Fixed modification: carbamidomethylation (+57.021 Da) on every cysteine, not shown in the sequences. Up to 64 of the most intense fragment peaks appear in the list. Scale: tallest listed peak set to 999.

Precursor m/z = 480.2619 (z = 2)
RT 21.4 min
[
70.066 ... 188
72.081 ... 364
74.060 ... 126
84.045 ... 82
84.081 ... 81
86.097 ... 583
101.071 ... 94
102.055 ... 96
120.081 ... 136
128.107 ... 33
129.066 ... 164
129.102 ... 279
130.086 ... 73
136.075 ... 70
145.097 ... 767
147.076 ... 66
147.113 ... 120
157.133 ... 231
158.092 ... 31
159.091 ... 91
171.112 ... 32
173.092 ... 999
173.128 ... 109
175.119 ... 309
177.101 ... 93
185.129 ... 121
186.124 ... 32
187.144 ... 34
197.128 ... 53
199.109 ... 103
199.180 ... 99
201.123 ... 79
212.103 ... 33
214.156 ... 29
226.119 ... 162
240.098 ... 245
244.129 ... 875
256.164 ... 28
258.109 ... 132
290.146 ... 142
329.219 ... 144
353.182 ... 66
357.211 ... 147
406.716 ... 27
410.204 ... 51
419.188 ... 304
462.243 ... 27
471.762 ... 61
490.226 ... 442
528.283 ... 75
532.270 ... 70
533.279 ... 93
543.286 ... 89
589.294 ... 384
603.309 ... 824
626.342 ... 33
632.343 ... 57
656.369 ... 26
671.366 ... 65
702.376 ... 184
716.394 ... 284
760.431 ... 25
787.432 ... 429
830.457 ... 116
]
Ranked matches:
1. TAAILAEDR - 0.99
Chemical formula: C40H70N12O15 | Error: +0.9 ppm | Share of listed intensity explained: 62% | Bond coverage: 7 of 8 | Source protein: Uncharacterized protein (PSYICH_LOCUS332, A0A9P0CEX9) | Protein's organism: Psylliodes chrysocephalus
Fragment annotation:
[
70.066 ... 188 <?>
72.081 ... 364 <?>
74.060 ... 126 <a1>
84.045 ... 82 <imm. E-H2O>
84.081 ... 81 <?>
86.097 ... 583 <imm. L/I>
101.071 ... 94 <?>
102.055 ... 96 <imm. E>
120.081 ... 136 <?>
128.107 ... 33 <?>
129.066 ... 164 <?>
129.102 ... 279 <?>
130.086 ... 73 <?>
136.075 ... 70 <?>
145.097 ... 767 <a2>
147.076 ... 66 <?>
147.113 ... 120 <?>
157.133 ... 231 <AI-CO internal>
158.092 ... 31 <y1-NH3>
159.091 ... 91 <?>
171.112 ... 32 <?>
173.092 ... 999 <b2>
173.128 ... 109 <?>
175.119 ... 309 <y1>
177.101 ... 93 <?>
185.129 ... 121 <AI internal>
186.124 ... 32 <?>
187.144 ... 34 <?>
197.128 ... 53 <?>
199.109 ... 103 <?>
199.180 ... 99 <?>
201.123 ... 79 <?>
212.103 ... 33 <?>
214.156 ... 29 <?>
226.119 ... 162 <b3-H2O>
240.098 ... 245 <?>
244.129 ... 875 <b3>
256.164 ... 28 <AAI internal>
258.109 ... 132 <?>
290.146 ... 142 <y2>
329.219 ... 144 <a4>
353.182 ... 66 <?>
357.211 ... 147 <b4>
406.716 ... 27 <?>
410.204 ... 51 <?>
419.188 ... 304 <y3>
462.243 ... 27 <?>
471.762 ... 61 <?>
490.226 ... 442 <y4>
528.283 ... 75 <?>
532.270 ... 70 <?>
533.279 ... 93 <?>
543.286 ... 89 <?>
589.294 ... 384 <?>
603.309 ... 824 <y5>
626.342 ... 33 <?>
632.343 ... 57 <?>
656.369 ... 26 <?>
671.366 ... 65 <?>
702.376 ... 184 <?>
716.394 ... 284 <y6>
760.431 ... 25 <?>
787.432 ... 429 <y7>
830.457 ... 116 <?>
]

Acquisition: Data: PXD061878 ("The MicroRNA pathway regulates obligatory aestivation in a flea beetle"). Taxon: Psylliodes chrysocephalus. Recorded for this sample: material: whole body, adult females (pool of 4). Digestion of the proteins employed trypsin. The fragmentation method was HCD, and the measurements were made on Q Exactive.